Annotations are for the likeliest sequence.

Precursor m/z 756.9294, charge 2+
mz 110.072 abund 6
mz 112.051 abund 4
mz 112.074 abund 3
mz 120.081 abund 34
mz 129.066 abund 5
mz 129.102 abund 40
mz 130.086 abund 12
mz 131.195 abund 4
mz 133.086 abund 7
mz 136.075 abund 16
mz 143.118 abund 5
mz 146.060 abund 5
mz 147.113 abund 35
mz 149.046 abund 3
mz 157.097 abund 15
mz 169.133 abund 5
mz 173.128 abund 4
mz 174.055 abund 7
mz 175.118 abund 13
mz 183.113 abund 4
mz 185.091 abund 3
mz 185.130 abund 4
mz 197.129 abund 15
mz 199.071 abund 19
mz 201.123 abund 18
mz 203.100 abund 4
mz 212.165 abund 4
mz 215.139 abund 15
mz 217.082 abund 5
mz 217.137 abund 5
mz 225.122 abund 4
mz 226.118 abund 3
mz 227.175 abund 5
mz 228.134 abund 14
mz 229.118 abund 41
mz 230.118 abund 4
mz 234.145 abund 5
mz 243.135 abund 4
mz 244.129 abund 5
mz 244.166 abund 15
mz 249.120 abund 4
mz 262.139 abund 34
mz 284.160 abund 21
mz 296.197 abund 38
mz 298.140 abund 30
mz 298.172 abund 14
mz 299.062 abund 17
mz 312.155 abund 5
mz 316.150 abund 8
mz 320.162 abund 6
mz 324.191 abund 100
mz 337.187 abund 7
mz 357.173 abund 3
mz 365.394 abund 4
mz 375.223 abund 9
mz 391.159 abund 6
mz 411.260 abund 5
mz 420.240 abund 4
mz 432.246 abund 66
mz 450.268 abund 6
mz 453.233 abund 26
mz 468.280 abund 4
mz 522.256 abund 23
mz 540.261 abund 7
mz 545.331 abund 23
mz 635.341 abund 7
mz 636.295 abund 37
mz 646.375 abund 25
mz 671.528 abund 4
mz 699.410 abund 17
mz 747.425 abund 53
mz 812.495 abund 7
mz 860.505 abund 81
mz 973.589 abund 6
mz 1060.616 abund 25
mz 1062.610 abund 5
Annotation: 147.113 y1 | 262.139 y2 | 375.223 y3 | 432.246 y4 | 545.331 y5 | 646.375 y6 | 747.425 y7 | 860.505 y8 | 973.589 y9 | 1060.616 y10 | 225.122 b2 | 324.191 b3 | 453.233 b4 | 540.261 b5 | 129.102 y1-18 | 130.086 y1-17 | 244.129 y2-18 | 522.256 b5-18 | 635.341 b6-18 | 197.129 a2 | 296.197 a3 | 173.128 SI-28 internal | 183.113 SI-18 internal | 185.091 TT-18 internal | 199.071 ES-18 internal | 201.123 SI internal | 203.100 TT internal | 215.139 IT internal | 217.082 ES internal | 227.175 II internal | 229.118 VE internal | 298.140 VES-18 internal | 316.150 VES internal
Candidates, best first:
  [-17.0265]-QLVESIITTIGLDK (high)
PTMs: cyclisation to pyroglutamate on the N-terminus
Monoisotopic mass: 1511.8447 Da
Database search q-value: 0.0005
Neutral mass: 1511.844 Da

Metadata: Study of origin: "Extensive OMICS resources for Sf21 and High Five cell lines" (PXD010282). Organisms in this study: Spodoptera frugiperda and Trichoplusia ni. The sample: strain: Sf21; material: cells; extract: tryptic peptides, high pH reversed-phase prefractionated; method: MaxQuant Andromeda peak list, HCD FTMS. Digestion enzyme: trypsin. Fragment m/z values are singly charged equivalents where a charge could be assigned, and as recorded otherwise.